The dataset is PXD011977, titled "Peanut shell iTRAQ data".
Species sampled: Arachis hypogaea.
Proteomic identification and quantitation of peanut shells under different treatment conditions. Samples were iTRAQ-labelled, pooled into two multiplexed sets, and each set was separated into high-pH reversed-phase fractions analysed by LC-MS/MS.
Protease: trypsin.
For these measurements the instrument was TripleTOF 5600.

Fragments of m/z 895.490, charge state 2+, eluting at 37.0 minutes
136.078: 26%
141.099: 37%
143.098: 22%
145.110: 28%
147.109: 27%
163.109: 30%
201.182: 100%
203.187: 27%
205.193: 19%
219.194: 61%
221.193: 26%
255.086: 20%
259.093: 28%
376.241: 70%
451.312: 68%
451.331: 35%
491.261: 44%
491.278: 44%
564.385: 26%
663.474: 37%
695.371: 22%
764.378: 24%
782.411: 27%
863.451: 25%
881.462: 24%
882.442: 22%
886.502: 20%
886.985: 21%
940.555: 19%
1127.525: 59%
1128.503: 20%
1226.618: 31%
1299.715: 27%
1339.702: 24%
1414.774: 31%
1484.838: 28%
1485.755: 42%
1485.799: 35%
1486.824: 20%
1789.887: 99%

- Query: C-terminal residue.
  Lysine, written K.

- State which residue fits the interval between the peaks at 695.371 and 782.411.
  Difference 87.040, in line with serine (S) (residue mass 87.032).

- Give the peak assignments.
  451.312 y(1) +K[+304.2054], 663.474 y(3) +VL, 1299.715 y(9), 1414.774 y(10) +D, 491.278 b(2) +[+304.2054]-AD, 695.371 b(4) +FG, 782.411 b(5) +S, 881.462 b(6) +V, 1127.525 b(8) +MD, 1226.618 b(9) +V, 1339.702 b(10) +L, 764.378 b(5)-H2O, 863.451 b(6)-H2O, 886.502 parent-H2O(2+), 886.985 parent-NH3(2+)

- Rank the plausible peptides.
  [+304.2054]-ADFGSVMDVLK[+304.2054], probability 0.99